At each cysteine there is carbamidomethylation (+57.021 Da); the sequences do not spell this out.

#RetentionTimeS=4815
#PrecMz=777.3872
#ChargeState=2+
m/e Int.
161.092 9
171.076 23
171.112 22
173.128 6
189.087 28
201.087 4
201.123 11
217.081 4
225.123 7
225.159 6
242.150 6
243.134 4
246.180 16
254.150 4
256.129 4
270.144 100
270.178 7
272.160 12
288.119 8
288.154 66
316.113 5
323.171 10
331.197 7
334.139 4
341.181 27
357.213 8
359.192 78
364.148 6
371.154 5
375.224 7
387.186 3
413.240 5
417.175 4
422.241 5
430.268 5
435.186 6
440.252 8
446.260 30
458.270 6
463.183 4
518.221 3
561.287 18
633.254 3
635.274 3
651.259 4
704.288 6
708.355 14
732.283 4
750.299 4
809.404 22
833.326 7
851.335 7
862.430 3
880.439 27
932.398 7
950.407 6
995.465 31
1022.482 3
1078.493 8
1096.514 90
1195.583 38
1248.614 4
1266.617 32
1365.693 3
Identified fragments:
161.092  a2
171.076  b2-H2O
171.112  int VA
173.128  int TV-CO
189.087  b2
201.087  int AE
201.123  int TV
217.081  int TD
246.180  y2
254.150  int TVA-H2O
270.144  b3-H2O
270.178  int VAV
272.160  int TVA
288.119  int TDA
288.154  b3
316.113  int DAE
331.197  a4
334.139  int FDA
341.181  b4-H2O
357.213  y3-H2O
359.192  b4
364.148  int TFD
375.224  y3
387.186  int AVTD
435.186  int DATF
440.252  b5-H2O
446.260  y4
463.183  int FDAE
561.287  y5
708.355  y6
809.404  y7
862.430  y8-H2O
880.439  y8
995.465  y9
1078.493  y10-H2O
1096.514  y10
1195.583  y11
1248.614  y12-H2O
1266.617  y12
1365.693  y13
Candidates, best first:
1) STVAVTDATFDAEVK (99%)
Elemental formula: C67H108N16O26; Precursor error: -1.4 ppm; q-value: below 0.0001; Source protein: Thioredoxin (trx, Q5LLP8)

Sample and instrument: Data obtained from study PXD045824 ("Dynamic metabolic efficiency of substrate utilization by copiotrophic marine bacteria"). Organisms in this study: Alteromonas macleodii and Ruegeria pomeroyi DSS-3. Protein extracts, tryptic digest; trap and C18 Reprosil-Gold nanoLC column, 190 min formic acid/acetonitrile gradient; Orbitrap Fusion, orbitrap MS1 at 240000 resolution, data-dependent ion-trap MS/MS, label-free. Sample conditions: strain: DSS-3; material: cells; medium: acetate. Protein cleavage by trypsin. The experiment used Orbitrap Fusion as its mass spectrometer.